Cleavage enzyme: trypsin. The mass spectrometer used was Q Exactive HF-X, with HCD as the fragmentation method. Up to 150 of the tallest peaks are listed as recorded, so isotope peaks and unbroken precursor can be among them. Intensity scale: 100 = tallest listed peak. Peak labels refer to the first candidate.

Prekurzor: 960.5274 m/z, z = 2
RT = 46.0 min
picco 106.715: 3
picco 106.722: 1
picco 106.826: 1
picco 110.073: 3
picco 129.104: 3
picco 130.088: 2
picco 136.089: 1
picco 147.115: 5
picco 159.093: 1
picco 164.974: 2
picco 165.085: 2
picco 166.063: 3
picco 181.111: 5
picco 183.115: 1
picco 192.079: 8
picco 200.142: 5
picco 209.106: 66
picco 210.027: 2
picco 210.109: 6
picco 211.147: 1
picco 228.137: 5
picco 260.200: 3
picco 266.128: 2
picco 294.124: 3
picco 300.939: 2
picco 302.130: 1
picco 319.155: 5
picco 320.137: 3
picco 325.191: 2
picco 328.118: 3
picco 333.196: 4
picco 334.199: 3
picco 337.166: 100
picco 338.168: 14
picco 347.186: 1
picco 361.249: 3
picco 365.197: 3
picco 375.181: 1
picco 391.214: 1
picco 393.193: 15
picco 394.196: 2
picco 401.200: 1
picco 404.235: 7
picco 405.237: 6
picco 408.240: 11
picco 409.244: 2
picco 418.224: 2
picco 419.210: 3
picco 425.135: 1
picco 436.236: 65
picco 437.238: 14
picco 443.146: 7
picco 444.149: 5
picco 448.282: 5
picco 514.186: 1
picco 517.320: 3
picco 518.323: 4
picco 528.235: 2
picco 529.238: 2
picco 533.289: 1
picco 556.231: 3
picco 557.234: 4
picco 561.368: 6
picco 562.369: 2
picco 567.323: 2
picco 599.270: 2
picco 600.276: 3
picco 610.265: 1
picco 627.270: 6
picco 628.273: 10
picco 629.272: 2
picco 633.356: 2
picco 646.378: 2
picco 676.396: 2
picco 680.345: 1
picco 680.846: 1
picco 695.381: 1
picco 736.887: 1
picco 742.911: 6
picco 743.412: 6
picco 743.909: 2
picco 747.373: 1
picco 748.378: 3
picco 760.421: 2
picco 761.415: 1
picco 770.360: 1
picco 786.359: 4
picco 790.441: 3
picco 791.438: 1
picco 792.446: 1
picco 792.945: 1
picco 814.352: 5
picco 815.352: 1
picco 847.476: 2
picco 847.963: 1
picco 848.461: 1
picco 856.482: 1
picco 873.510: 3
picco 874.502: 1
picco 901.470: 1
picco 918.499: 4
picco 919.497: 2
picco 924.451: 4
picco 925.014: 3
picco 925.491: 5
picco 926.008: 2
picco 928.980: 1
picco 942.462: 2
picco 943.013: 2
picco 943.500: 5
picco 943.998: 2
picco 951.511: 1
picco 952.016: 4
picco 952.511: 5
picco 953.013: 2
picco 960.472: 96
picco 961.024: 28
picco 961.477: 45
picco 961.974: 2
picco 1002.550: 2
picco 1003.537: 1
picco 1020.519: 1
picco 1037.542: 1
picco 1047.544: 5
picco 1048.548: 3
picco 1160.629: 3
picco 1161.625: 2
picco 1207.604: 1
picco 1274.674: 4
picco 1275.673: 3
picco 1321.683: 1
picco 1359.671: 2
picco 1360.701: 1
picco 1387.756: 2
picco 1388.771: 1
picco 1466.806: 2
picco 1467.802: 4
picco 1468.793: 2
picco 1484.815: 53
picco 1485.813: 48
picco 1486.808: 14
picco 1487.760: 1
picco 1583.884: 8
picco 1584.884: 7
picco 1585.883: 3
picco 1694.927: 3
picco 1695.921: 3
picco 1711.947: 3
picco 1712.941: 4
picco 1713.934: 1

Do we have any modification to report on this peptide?
Negative.

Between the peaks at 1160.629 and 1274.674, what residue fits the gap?
Delta = 114.045; match: asparagine (N) (residue mass 114.043).

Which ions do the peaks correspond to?
y1 +K at 147.115 | y2 +L at 260.200 | y3 +T at 361.249 | y4 +S at 448.282 | y5 +L at 561.368 | y6 +D at 676.396 | y7 +N at 790.441 | y8 +Q at 918.499 | y9 +E at 1047.544 | y10 +L at 1160.629 | y11 +N at 1274.674 | y12 +L at 1387.756 | y13 +P at 1484.815 | y13^2+ at 742.911 | y14 +V at 1583.884 | y14^2+ at 792.446 | y15 +Q at 1711.947 | y15^2+ at 856.482 | y16^2+ +H at 925.014 | b2 +AH at 209.106 | b3 +Q at 337.166 | b4 +V at 436.236 | b5 +P at 533.289 | b6 +L at 646.378 | b7 +N at 760.421 | b8 +L at 873.510 | b9 +E at 1002.550 | b12 +QND at 1359.671 | b12^2+ at 680.345 | b13^2+ +L at 736.887 | y1-H2O at 129.104 | y1-NH3 at 130.088 | y8-NH3 at 901.470 | y13-H2O at 1466.806 | y15-NH3 at 1694.927 | y15-H2O^2+ at 847.476 | y15-NH3^2+ at 847.963 | b3-H2O at 319.155 | b3-NH3 at 320.137 | b4-H2O at 418.224 | b4-NH3 at 419.210 | a2 at 181.111 | a4 at 408.240 | precursor-H2O^2+ at 951.511 | precursor-NH3^2+ at 952.016 | int. QV-CO at 200.142 | int. PL at 211.147 | int. QV at 228.137 | int. HQ at 266.128 | int. QVP at 325.191 | int. HQV at 365.197 | int. PLNLE at 567.323 | int. PLNLEQ at 695.381 | imm(H) at 110.073 | b2 isotope at 210.109 | b3 isotope at 338.168 | a4 isotope at 409.244 | b4 isotope at 437.238 | y5 isotope at 562.369 | b12^2+ isotope at 680.846 | y13^2+ isotope at 743.412 | y13^2+ 2nd isotope at 743.909 | y7 isotope at 791.438 | y14^2+ isotope at 792.945 | y15-NH3^2+ isotope at 848.461 | y8 isotope at 919.497 | precursor-NH3^2+ isotope at 952.511 | precursor-NH3^2+ 2nd isotope at 953.013 | y9 isotope at 1048.548 | y10 isotope at 1161.625 | y11 isotope at 1275.673 | y12 isotope at 1388.771 | y13 isotope at 1485.813 | y13 2nd isotope at 1486.808 | y14 isotope at 1584.884 | y14 2nd isotope at 1585.883 | y15-NH3 isotope at 1695.921 | y15 isotope at 1712.941 | y15 2nd isotope at 1713.934

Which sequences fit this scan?
AHQVPLNLEQNDLSTLK - confident

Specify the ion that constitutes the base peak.
The signal at m/z 337.166 is annotated b3: the first 3 residues (AHQ), charge 1+.

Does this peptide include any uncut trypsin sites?
No missed sites.